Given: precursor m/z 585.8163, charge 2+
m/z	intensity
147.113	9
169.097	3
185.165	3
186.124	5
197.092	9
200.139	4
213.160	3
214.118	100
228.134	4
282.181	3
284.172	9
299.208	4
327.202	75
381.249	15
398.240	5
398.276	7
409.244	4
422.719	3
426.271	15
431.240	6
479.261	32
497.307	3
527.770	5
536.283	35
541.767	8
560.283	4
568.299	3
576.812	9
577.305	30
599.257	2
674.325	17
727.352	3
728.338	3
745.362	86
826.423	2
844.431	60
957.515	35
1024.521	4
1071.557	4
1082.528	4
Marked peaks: 147.11 [y1], 185.17 [int(LV-CO)], 186.12 [a2], 197.09 [b2-NH3], 200.14 [int(NL-CO)], 213.16 [int(LV)], 214.12 [b2], 228.13 [int(NL)], 284.17 [y2], 299.21 [a3], 327.20 [b3], 398.24 [int(NLVA)], 398.28 [a4], 409.24 [b4-NH3], 422.72 [y7^2+], 426.27 [b4], 431.24 [y3], 479.26 [y8^2+], 497.31 [b5], 527.77 [y9-NH3^2+], 536.28 [y9^2+], 560.28 [y4], 576.81 [precursor-H2O^2+], 577.31 [precursor-NH3^2+], 674.33 [y5], 727.35 [y6-H2O], 728.34 [y6-NH3], 745.36 [y6], 826.42 [y7-H2O], 844.43 [y7], 957.52 [y8], 1024.52 [b9], 1071.56 [y9]
Peptide: VNLVANEFHK (prob. 99%)
Elemental formula: C53H83N15O15
Calculated mass: 1169.6193 Da
Error: -1.1 ppm
Intensity explained: 94%
Neutral mass: 1169.618 Da
Order taken from the database: none

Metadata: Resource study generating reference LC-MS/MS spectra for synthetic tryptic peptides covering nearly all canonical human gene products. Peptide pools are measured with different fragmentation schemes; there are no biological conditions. Experimental condition: run type: standard. Fragment ions were generated by HCD. No biological sample was used; the peptides were synthesised.